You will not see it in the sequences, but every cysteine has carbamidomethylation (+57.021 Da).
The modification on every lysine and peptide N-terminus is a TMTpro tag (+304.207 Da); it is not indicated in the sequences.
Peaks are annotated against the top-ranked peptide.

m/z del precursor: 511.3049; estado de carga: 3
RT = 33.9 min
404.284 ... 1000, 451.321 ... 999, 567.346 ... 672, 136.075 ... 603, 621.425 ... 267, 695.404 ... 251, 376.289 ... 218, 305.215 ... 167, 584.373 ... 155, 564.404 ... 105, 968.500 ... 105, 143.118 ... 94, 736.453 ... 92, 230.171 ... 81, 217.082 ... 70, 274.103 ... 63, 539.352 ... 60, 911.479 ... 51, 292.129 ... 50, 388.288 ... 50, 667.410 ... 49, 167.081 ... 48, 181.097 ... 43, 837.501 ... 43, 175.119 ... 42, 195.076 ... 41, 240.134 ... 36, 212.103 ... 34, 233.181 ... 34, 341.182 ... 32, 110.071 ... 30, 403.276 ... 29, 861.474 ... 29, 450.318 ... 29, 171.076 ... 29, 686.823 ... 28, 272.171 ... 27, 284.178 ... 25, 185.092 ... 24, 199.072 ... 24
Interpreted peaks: 404.284 -> b1 | 451.321 -> y1 | 567.346 -> b2 | 136.075 -> immonium Y | 621.425 -> y3 | 695.404 -> b3 | 376.289 -> a1 | 305.215 -> cleaved tag | 564.404 -> y2 | 968.500 -> b6 | 736.453 -> y4 | 217.082 -> int TD | 274.103 -> int TDG | 539.352 -> a2 | 911.479 -> b5 | 292.129 -> int YQ | 667.410 -> a3 | 837.501 -> y5 | 199.072 -> int TD-H2O
ID: VYQTDGLK
Reliability: high, 99%
Runners-up: none in contention
Molecular formula: C57[13C]14H116N12[15N]4O20; Calculated mass: 1530.8903 Da; Precursor error: +1.7 ppm; Species: Homo sapiens; Observed mass: 1530.893 Da

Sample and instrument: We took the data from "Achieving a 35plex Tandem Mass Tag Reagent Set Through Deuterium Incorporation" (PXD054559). Origin (species): Homo sapiens. Sample details: material: cells. For digestion, trypsin was used. Fragmentation mode: HCD.